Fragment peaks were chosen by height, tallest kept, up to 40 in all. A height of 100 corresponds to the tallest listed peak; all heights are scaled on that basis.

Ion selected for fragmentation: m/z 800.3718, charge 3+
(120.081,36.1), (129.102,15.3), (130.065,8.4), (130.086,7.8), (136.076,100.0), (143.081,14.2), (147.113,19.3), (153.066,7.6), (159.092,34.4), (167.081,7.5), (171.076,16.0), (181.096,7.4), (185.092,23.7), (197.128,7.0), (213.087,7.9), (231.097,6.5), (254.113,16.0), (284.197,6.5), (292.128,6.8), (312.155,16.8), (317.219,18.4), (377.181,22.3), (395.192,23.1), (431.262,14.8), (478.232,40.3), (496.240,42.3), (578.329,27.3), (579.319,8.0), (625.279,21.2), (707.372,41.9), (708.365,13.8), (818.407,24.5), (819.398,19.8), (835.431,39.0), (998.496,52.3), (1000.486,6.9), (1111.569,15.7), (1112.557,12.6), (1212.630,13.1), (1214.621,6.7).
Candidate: [-17.0265]-QLSTTEWNDETLYQEFNGLK (99%)
Modified residues: cyclisation to pyroglutamate on the N-terminus
Precursor error: -1.2 ppm
Share of listed intensity explained: 71%
Cleavages seen: 10 of 19
Observed mass: 2398.094 Da
Stretches of unproven order: Q1-S3, T4-E10, G18-L19
What each peak is: 136.076: imm Y, 998.496: y8, 496.240: b5-H2O, 707.372: y6, 835.431: y7, 120.081: imm F, 159.092: imm W, 578.329: y5, 818.407: y7-NH3, 395.192: b4-H2O, 625.279: b6-H2O, 147.113: y1, 317.219: y3, 312.155: b3, 1111.569: y9, 129.102: y1-H2O, 431.262: y4, 1212.630: y10, 213.087: internal TE-H2O, 130.086: y1-NH3, 197.128: a2, 292.128: internal YQ, 231.097: internal TE

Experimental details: The sample derives from Homo sapiens. Experimental condition: material: cerebrospinal fluid; method: label-free nanoLC-MS/MS, Q Exactive DDA Top12. The peptide ions were fragmented by HCD.